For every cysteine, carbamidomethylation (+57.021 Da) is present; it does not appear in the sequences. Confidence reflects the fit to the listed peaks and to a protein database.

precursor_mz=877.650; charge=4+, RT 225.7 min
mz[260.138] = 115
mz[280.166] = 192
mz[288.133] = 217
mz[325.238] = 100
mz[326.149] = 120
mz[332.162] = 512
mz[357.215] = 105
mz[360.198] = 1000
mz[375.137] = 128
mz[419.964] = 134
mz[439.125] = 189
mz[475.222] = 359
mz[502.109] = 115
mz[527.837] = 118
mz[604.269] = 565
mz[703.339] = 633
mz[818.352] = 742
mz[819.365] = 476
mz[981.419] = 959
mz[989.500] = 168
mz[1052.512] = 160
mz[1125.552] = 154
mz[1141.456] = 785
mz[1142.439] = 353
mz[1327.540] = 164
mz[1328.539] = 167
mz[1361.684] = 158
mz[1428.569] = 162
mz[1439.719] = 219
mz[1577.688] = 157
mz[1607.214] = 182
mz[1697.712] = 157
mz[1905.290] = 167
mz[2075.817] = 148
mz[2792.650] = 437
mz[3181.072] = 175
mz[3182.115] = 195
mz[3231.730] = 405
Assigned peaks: 360.198 y3 +GQR, 475.222 y4 +D, 604.269 y5 +E, 703.339 y6 +V, 818.352 y7 +D, 981.419 y8 +Y, 1141.456 y9 +C, 1327.540 y10 +W, 1428.569 y11 +T, 332.162 b3 +SML, 260.138 int TW-CO, 288.133 int TW, 439.125 int CYD, 1328.539 y10 iso1
Putative IDs:
* SMLLNYQHHWIVDNMPVTWCYDVEDGQR via the M+1 peak (good)
Mods: only the fixed ones; Chemical formula: C155H224N42O46S3; Theoretical neutral mass: 3505.5642 Da; Intensity explained: 58%; Neutral mass: 3506.571 Da (M+1 peak)

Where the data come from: Organism: Homo sapiens. Experimental condition: method: SILAC spike-in standard, Q Exactive LC-MS/MS. Digestion protease: trypsin. These are HCD spectra.